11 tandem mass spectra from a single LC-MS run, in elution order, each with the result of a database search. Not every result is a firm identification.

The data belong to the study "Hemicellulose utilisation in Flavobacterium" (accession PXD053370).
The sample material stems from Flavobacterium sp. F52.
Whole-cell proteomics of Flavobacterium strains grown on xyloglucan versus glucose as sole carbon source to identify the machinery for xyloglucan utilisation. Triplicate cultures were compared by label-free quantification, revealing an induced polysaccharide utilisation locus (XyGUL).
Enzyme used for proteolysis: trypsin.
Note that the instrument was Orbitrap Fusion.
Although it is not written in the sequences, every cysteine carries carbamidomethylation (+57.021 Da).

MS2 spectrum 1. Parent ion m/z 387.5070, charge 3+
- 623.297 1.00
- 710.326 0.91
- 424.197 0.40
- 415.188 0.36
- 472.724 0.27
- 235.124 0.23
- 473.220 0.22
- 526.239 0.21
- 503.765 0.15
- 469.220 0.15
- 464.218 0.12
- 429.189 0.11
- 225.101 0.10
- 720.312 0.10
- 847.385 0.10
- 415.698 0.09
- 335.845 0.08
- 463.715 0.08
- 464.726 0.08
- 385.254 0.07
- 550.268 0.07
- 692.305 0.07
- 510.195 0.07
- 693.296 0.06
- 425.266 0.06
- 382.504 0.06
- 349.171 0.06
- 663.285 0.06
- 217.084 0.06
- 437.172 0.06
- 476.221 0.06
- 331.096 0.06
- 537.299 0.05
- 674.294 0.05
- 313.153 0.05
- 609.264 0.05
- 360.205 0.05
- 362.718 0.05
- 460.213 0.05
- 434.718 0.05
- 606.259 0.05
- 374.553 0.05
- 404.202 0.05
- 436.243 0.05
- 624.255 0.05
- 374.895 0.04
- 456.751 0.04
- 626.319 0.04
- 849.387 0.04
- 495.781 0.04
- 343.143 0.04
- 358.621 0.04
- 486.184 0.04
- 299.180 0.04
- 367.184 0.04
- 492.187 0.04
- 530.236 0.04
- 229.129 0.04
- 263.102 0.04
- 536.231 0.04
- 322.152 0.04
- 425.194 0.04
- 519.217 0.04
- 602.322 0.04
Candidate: TDPHSPGMYR
Match confidence: very strong
Alternative assignments: n/a
Mass error: -7.6 ppm; Intensity explained: 55%
Fragment assignments:
  217.08 b2
  322.15 int. PHS
  415.19 y7-H2O++
  424.20 y7++
  463.72 y8-H2O++
  469.22 y3
  472.72 y8++
  476.22 int. PHSPG
  526.24 y4
  530.24 y9++
  623.30 y5
  674.29 b7-H2O
  692.31 b7
  693.30 y6-NH3
  710.33 y6
  847.39 y7

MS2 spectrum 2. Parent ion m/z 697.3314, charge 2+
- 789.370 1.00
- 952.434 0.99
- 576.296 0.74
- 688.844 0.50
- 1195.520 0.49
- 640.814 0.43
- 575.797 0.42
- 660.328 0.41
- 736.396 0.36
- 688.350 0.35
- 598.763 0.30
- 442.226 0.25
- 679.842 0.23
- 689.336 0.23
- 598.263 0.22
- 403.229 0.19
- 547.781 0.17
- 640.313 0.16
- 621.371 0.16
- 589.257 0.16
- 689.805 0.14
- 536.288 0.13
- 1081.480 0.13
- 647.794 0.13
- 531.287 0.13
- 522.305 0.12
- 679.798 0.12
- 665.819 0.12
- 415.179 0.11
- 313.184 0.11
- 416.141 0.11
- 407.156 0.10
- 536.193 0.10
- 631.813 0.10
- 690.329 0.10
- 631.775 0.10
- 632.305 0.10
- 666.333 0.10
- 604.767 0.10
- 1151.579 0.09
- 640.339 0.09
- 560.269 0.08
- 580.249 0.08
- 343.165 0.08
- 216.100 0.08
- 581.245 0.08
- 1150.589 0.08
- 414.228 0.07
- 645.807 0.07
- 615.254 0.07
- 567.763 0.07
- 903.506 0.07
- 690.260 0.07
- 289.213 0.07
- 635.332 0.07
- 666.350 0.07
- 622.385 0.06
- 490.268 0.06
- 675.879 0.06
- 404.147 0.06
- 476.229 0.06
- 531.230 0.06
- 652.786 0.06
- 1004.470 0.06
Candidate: VVNEYEEQDLR
Match confidence: very strong
Alternative assignments: n/a
Mass error: -2.8 ppm; Intensity explained: 40%
Fragment assignments:
  313.18 b3
  403.23 y3
  407.16 int. NEY
  442.23 b4
  531.29 y4
  536.19 int. NEYE
  589.26 y9-H2O++
  598.26 y9++
  598.76 y9++ iso1
  647.79 y10++
  660.33 y5
  789.37 y6
  952.43 y7
  1081.48 y8
  1195.52 y9

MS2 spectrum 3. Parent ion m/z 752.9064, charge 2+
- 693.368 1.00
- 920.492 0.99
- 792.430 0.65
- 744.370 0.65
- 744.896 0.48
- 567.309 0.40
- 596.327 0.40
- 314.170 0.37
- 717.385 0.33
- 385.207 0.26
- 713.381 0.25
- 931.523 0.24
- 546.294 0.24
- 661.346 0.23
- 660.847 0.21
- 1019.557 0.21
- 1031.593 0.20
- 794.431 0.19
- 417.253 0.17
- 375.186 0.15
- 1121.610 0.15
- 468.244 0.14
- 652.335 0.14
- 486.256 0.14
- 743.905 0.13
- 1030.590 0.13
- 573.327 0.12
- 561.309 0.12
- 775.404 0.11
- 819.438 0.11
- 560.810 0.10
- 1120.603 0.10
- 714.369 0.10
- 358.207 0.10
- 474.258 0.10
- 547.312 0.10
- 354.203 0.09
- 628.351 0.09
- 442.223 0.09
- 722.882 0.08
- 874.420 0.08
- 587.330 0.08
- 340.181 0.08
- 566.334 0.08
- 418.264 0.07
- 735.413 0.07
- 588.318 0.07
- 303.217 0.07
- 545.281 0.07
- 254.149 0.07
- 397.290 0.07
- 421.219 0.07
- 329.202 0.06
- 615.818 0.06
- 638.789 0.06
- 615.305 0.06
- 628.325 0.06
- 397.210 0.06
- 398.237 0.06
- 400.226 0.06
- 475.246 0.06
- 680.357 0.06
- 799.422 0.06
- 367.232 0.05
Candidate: ALEATVQVFENRK
Match confidence: very strong
Alternative assignments: n/a
Mass error: -4.2 ppm; Intensity explained: 62%
Fragment assignments:
  303.22 y2
  314.17 b3
  385.21 b4
  400.23 y3-NH3
  417.25 y3
  468.24 b5-H2O
  486.26 b5
  546.29 y4
  560.81 y9++
  561.31 y9++ iso1
  567.31 b6-H2O
  587.33 y10-H2O++
  596.33 y10++
  652.34 y11-NH3++
  660.85 y11++
  661.35 y11++ iso1
  693.37 y5
  713.38 b7
  717.39 y12++
  743.91 precursor-H2O++
  775.40 y6-NH3
  792.43 y6
  794.43 b8-H2O
  920.49 y7
  1019.56 y8
  1120.60 y9

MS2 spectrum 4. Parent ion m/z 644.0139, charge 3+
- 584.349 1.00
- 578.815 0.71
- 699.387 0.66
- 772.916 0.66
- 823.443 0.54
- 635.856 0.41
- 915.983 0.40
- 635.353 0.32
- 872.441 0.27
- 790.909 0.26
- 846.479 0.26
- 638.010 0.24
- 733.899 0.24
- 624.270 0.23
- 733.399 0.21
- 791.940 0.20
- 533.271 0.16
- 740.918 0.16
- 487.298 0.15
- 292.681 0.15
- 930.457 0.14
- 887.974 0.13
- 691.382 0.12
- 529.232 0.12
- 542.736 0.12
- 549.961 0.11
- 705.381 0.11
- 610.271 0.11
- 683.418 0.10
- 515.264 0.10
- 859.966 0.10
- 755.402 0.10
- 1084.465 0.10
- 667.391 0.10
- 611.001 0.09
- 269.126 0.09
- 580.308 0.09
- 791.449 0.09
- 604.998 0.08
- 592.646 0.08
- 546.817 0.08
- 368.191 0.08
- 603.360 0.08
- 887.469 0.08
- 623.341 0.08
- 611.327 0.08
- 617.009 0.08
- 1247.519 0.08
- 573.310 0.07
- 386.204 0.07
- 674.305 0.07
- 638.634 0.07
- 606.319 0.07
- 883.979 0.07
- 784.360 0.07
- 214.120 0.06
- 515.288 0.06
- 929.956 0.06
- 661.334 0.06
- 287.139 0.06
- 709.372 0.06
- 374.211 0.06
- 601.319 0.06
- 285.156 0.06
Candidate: VGGATFQIPM(ox)QIRPDRK
Match confidence: very strong
Alternative assignments: n/a
Mass error: -2.9 ppm; Intensity explained: 49%
Fragment assignments:
  214.12 b3
  285.16 b4
  368.19 b5-H2O
  386.20 b5
  515.26 b6-H2O
  515.29 y4
  533.27 b6
  546.82 y9-CH4SO++
  578.82 y9++
  603.36 y10-CH4SO++
  635.35 y10++
  635.86 y10++ iso1
  638.01 precursor-H2O+++
  661.33 b7
  667.39 y11-CH4SO++
  699.39 y11++
  740.92 y12-CH4SO++
  772.92 y12++
  791.45 y13-CH4SO++
  823.44 y13++
  883.98 y16-CH4SO++
  887.47 y15++
  887.97 y15++ iso1
  915.98 y16++

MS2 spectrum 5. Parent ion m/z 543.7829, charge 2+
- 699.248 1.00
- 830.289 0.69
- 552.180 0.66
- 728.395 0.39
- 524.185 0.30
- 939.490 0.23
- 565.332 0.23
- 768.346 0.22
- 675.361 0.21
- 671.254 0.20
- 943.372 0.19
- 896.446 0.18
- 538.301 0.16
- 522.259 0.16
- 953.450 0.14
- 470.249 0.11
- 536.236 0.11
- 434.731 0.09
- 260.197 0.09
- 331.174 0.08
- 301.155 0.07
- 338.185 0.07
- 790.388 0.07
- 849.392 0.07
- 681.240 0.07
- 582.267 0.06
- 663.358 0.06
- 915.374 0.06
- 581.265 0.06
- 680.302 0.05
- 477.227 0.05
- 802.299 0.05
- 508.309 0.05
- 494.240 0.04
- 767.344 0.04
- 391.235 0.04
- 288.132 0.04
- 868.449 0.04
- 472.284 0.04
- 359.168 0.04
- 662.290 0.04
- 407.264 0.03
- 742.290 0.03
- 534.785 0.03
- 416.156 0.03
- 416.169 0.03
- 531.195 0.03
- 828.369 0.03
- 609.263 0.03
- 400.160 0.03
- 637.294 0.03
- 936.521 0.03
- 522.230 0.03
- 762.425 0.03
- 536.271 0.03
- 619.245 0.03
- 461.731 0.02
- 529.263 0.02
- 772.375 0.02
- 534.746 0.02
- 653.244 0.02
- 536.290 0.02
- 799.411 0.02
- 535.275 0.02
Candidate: FADAFQFIK
Match confidence: strong
Alternative assignments: n/a
Mass error: -3.1 ppm; Intensity explained: 10%
Fragment assignments:
  260.20 y2
  407.26 y3
  434.73 y7++
  461.73 y8-NH3++
  470.25 y8++
  535.28 precursor-NH3++
  662.29 b6-H2O
  680.30 b6
  868.45 y7
  939.49 y8

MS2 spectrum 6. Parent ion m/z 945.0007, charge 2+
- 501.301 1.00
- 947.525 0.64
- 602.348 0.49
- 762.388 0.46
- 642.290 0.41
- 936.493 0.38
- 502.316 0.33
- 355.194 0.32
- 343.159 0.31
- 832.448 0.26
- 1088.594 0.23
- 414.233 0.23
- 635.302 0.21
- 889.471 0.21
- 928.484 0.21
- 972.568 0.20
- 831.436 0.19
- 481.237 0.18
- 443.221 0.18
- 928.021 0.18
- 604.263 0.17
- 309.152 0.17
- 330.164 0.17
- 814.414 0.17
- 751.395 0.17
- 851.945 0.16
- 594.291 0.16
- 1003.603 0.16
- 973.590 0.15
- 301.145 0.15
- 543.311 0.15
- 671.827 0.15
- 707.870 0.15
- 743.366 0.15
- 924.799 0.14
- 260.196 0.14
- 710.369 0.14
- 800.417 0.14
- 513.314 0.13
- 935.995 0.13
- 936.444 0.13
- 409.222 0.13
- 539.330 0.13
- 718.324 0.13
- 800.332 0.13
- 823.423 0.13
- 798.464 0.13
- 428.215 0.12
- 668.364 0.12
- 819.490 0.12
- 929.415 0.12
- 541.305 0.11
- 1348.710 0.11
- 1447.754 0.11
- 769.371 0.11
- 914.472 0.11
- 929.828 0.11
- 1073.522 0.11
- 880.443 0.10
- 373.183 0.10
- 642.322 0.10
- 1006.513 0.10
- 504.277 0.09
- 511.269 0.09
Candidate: LNDVVNFDGVTLTPEKK
Match confidence: very strong
Alternative assignments: n/a
Mass error: -3.9 ppm; Intensity explained: 28%
Fragment assignments:
  343.16 b3
  355.19 int. PEK
  428.22 int. NDVV
  501.30 y4
  602.35 y5
  798.46 y7-H2O
  831.44 y15++
  936.00 precursor-H2O++
  936.49 precursor-NH3++
  972.57 y9
  1073.52 b10
  1348.71 y12

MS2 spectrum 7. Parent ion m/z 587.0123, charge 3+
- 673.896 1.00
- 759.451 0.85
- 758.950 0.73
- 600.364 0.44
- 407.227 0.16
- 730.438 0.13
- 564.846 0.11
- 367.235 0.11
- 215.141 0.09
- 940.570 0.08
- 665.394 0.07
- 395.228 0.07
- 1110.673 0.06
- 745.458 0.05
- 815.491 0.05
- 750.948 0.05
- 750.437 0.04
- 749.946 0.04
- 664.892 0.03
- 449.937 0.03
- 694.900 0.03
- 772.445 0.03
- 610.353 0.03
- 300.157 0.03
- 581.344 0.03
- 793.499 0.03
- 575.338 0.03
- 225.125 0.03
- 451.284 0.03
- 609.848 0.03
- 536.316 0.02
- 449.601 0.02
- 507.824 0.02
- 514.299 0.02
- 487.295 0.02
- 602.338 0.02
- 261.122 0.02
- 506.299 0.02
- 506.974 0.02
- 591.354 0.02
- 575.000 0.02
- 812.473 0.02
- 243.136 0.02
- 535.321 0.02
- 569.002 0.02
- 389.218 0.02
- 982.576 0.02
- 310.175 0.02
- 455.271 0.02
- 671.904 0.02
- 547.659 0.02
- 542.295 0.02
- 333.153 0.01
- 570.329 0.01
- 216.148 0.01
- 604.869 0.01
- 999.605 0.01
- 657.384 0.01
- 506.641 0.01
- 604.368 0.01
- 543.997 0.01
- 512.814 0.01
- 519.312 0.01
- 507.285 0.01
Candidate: ELGLFANIRPIKPYK
Match confidence: very strong
Alternative assignments: n/a
Mass error: -2.4 ppm; Intensity explained: 77%
Fragment assignments:
  225.13 b2-H2O
  261.12 int. PY
  300.16 b3
  310.18 y2
  333.15 int. FAN
  389.22 y3-H2O
  395.23 b4-H2O
  407.23 y3
  451.28 y7++
  455.27 int. ANIR
  487.30 y12+++
  506.30 y13+++
  507.82 y8++
  535.32 y4
  542.30 b5-H2O
  544.00 y14+++
  564.85 y9++
  600.36 y10++
  673.90 y11++
  730.44 y12++
  745.46 y6
  750.44 y13-NH3++
  758.95 y13++
  759.45 y13++ iso1
  815.49 y14++

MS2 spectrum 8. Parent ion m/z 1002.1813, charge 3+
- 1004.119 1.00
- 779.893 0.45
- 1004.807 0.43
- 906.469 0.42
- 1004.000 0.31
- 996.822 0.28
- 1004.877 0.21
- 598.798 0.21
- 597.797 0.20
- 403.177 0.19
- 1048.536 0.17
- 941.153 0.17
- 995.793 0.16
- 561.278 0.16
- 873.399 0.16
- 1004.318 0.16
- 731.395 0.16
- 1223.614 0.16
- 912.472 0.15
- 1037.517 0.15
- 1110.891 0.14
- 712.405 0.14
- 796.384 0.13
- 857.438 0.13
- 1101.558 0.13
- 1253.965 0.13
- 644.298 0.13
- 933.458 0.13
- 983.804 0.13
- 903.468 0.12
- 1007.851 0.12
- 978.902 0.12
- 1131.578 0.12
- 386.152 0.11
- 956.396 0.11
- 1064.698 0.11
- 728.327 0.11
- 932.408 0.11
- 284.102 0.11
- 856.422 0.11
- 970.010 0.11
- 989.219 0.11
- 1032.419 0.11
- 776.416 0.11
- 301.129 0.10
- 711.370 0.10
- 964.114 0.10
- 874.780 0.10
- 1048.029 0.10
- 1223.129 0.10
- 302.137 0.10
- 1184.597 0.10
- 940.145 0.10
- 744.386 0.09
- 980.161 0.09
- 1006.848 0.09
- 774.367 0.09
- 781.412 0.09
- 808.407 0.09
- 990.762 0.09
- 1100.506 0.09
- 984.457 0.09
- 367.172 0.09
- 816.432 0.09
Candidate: WNFLPFKPGLVGGHCIGVDPYYLAQR
Match confidence: weak
Alternative assignments: n/a
Fragment assignments:
  284.10 b2-NH3
  301.13 b2
  561.28 b4
  796.38 y13++
  903.47 b16-H2O++
  912.47 b16++
  940.15 y25+++
  1048.03 b19++
  1048.54 b19++ iso1

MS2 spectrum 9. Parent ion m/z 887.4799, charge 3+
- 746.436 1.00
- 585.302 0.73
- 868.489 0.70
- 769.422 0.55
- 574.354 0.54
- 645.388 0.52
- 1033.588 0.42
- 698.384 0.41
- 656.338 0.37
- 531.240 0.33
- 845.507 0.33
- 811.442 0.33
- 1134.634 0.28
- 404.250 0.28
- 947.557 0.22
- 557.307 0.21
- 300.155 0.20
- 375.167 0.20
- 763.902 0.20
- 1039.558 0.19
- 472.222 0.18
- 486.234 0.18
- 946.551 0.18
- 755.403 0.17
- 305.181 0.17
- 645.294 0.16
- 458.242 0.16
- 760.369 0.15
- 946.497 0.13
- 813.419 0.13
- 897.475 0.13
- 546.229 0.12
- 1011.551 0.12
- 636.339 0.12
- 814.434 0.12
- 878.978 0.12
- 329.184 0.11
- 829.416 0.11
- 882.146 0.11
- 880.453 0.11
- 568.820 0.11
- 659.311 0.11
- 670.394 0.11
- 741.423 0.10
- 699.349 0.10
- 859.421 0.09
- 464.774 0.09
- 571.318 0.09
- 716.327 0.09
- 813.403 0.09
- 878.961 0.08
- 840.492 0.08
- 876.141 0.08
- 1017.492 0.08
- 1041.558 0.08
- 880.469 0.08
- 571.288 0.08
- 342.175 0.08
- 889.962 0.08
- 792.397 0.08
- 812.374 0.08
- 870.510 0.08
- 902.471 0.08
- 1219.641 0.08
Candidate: IGEWVLAVGNPYNLTSTVTAGIVSAK
Match confidence: very strong
Alternative assignments: n/a
Mass error: -1.6 ppm; Intensity explained: 63%
Fragment assignments:
  300.16 b3
  305.18 y3
  342.18 int. AVGN
  375.17 int. NPY
  404.25 y4
  458.24 a4
  464.77 y10-H2O++
  486.23 b4
  557.31 a5
  574.35 y6
  585.30 b5
  645.39 y7
  670.39 a6
  698.38 b6
  741.42 a7
  746.44 y8
  769.42 b7
  811.44 y16++
  840.49 a8
  845.51 y9
  868.49 b8
  946.55 y10
  1033.59 y11
  1039.56 b10
  1134.63 y12

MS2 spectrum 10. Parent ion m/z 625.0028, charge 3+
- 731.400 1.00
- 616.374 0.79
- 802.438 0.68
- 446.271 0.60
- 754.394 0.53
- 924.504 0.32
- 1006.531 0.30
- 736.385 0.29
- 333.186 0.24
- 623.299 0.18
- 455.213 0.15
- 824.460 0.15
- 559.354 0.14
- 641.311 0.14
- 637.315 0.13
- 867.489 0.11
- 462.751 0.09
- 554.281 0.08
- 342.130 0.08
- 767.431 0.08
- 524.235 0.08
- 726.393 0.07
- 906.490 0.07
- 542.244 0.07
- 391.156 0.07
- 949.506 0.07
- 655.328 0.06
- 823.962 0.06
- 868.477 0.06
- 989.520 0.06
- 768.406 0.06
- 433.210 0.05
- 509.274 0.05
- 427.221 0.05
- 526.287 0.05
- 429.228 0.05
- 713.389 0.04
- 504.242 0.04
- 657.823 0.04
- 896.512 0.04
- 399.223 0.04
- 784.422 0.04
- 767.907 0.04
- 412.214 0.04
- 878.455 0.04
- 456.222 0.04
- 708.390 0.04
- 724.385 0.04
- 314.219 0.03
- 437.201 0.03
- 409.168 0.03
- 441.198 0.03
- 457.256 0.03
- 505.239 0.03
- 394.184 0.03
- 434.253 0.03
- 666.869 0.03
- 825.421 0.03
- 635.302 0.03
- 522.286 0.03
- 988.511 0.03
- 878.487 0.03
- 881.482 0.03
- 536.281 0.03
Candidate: VPEDISIIGFADGILASR
Match confidence: very strong
Alternative assignments: n/a
Mass error: -6.8 ppm; Intensity explained: 77%
Fragment assignments:
  333.19 y3
  342.13 int. PED
  391.16 int. GFAD
  399.22 int. DGIL
  441.20 b4
  446.27 y4
  455.21 int. PEDI
  526.29 a5
  542.24 int. PEDIS
  554.28 b5
  559.35 y5
  616.37 y6
  623.30 b6-H2O
  641.31 b6
  655.33 int. PEDISI
  708.39 y14-NH3++
  713.39 y7-H2O
  731.40 y7
  736.39 b7-H2O
  754.39 b7
  784.42 y8-H2O
  802.44 y8
  878.46 y17-H2O++
  906.49 b9-H2O
  924.50 b9
  949.51 y9
  988.51 y10-H2O
  1006.53 y10

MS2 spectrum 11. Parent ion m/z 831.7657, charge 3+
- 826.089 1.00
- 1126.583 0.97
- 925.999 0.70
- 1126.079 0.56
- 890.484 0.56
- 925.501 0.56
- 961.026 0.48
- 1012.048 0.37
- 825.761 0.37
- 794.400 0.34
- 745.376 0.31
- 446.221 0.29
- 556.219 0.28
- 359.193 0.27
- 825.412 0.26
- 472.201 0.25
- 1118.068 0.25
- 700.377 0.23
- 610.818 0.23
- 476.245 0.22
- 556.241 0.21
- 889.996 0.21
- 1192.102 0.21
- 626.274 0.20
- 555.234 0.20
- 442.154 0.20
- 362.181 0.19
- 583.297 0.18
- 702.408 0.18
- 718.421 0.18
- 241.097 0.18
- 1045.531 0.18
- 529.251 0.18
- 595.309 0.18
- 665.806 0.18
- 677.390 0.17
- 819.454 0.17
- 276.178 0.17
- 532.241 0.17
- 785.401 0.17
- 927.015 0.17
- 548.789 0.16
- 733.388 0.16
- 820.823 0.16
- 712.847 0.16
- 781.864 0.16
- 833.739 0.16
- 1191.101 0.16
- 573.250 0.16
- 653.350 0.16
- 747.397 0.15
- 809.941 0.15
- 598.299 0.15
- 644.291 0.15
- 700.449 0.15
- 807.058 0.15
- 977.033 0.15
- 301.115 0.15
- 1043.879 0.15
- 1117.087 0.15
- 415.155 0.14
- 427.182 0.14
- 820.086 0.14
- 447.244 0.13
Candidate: IEDNTAADVEILIHLFPGVSPDK
Match confidence: strong
Alternative assignments: n/a
Mass error: -1.8 ppm; Intensity explained: 45%
Fragment assignments:
  359.19 y3
  446.22 y4
  472.20 b4
  548.79 y10++
  555.23 b5-H2O
  556.22 b5-NH3
  573.25 b5
  626.27 b6-H2O
  644.29 b6
  718.42 y13++
  825.76 precursor-H2O+++
  826.09 precursor-NH3+++
  890.00 y16++
  925.50 y17++
  926.00 y17++ iso1
  961.03 y18++
  1117.09 y21-H2O++
  1126.08 y21++
  1126.58 y21++ iso1